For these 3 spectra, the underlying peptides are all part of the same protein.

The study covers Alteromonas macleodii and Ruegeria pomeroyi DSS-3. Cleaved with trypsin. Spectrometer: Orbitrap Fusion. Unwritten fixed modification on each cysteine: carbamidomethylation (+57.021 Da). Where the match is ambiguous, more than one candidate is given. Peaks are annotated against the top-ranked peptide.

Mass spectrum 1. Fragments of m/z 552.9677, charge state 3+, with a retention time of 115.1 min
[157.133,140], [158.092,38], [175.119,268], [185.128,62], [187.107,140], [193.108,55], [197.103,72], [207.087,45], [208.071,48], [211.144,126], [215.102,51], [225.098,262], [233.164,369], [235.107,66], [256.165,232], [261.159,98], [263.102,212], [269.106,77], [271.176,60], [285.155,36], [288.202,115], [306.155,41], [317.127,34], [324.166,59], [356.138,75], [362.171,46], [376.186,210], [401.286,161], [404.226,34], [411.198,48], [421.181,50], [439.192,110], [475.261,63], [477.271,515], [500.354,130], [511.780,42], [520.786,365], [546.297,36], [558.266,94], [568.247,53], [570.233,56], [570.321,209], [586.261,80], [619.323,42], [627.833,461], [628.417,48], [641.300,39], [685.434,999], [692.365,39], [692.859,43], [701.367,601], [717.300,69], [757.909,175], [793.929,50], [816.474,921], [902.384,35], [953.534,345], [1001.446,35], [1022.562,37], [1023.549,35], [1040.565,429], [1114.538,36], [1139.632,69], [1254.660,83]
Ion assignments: 175.119 = y1 | 288.202 = y2 | 401.286 = y3 | 500.354 = y4 | 628.417 = y5 | 685.434 = y6 | 816.474 = y7 | 953.534 = y8 | 477.271 = y8++ | 1040.565 = y9 | 520.786 = y9++ | 1139.632 = y10 | 570.321 = y10++ | 1254.660 = y11 | 627.833 = y11++ | 701.367 = y12++ | 757.909 = y13++ | 256.165 = b3 | 158.092 = y1-NH3 | 271.176 = y2-NH3 | 1022.562 = y9-H2O | 511.780 = y9-H2O++ | 619.323 = y11-NH3++ | 692.365 = y12-H2O++ | 692.859 = y12-NH3++ | 157.133 = internal AL-CO | 185.128 = internal AL | 187.107 = internal VS | 197.103 = internal SH-CO | 207.087 = internal SH-H2O | 215.102 = internal DV | 225.098 = internal SH | 233.164 = internal LF-CO | 235.107 = internal FD-CO | 261.159 = internal LF | 263.102 = internal FD | 269.106 = internal HM | 285.155 = internal GQV | 306.155 = internal VSH-H2O | 317.127 = internal MGQ | 324.166 = internal VSH | 356.138 = internal SHM | 362.171 = internal FDV | 376.186 = internal LFD | 439.192 = internal DVSH
Candidate: AALFDVSHMGQVILR (99%)

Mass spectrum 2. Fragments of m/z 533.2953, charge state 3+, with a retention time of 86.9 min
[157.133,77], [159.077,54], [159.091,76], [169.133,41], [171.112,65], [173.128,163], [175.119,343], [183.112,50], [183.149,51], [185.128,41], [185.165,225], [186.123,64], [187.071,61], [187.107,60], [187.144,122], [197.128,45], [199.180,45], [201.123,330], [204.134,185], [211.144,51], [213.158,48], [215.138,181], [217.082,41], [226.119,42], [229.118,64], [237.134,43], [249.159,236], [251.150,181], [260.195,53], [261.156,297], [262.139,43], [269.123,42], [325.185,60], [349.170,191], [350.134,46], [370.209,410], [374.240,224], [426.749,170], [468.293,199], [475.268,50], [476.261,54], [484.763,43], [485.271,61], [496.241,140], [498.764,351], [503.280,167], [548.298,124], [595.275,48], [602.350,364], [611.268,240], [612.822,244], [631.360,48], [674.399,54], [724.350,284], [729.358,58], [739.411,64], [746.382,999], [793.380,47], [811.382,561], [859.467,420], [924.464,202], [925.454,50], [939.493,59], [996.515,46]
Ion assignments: 204.134 = y2 | 261.156 = y3 | 374.240 = y4 | 503.280 = y5 | 602.350 = y6 | 739.411 = y7 | 370.209 = y7++ | 426.749 = y8++ | 468.293 = b4 | 631.360 = b5 | 746.382 = b6 | 859.467 = b7 | 996.515 = b8 | 498.764 = b8++ | 548.298 = b9++ | 612.822 = b10++ | 186.123 = y2-H2O | 187.107 = y2-NH3 | 485.271 = y5-H2O | 729.358 = b6-NH3 | 171.112 = internal LG | 183.149 = internal PL-CO | 201.123 = internal DL-CO | 211.144 = internal PL | 229.118 = internal DL | 237.134 = internal HV | 251.150 = internal LH
Candidate: RTPLYDLHVELGGK (99%)

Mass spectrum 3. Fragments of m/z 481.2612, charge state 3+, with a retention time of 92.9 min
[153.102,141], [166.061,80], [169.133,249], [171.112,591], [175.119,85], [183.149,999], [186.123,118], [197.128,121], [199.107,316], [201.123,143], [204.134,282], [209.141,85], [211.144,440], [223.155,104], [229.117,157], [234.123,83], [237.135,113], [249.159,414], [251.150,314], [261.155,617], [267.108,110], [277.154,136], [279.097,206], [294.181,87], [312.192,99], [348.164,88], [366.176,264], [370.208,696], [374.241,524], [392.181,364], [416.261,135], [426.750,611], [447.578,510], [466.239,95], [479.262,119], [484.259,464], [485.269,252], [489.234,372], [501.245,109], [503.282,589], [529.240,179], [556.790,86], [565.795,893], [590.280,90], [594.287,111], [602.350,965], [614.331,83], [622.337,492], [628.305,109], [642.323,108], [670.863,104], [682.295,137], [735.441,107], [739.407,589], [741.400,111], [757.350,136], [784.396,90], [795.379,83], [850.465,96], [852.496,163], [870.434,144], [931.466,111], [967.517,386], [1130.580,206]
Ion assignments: 204.134 = y2 | 261.155 = y3 | 374.241 = y4 | 503.282 = y5 | 602.350 = y6 | 739.407 = y7 | 370.208 = y7++ | 852.496 = y8 | 426.750 = y8++ | 967.517 = y9 | 484.259 = y9++ | 1130.580 = y10 | 565.795 = y10++ | 622.337 = y11++ | 670.863 = y12++ | 447.578 = y12+++ | 199.107 = b2 | 312.192 = b3 | 590.280 = b5 | 186.123 = y2-H2O | 485.269 = y5-H2O | 556.790 = y10-H2O++ | 294.181 = b3-H2O | 171.112 = a2 | 183.149 = internal PL-CO | 201.123 = internal DL-CO | 209.141 = internal HV-CO | 211.144 = internal PL | 223.155 = internal LH-CO | 229.117 = internal DL | 237.135 = internal HV | 249.159 = internal LY-CO | 251.150 = internal LH | 277.154 = internal LY | 279.097 = internal YD | 366.176 = internal DLH | 392.181 = internal LYD | 479.262 = internal LHVE | 489.234 = internal PLYD | 529.240 = internal YDLH
Candidate: TPLYDLHVELGGK (99%)
Probable co-eluting peptide: GGMEHLGLPVFNSVHEAK/4 at m/z 481.24, with 682.295 = b7 | 784.396 = y7 | 795.379 = b8 | 931.466 = y8

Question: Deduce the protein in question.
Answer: aminomethyltransferase (gcvT, Q5LLH0, Ruegeria pomeroyi).

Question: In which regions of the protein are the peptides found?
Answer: RTPLYDLHVELGGK (7-20), TPLYDLHVELGGK (8-20), AALFDVSHMGQVILR (48-62).

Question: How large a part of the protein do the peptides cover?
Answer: 8% of the protein: 29 of 365 residues.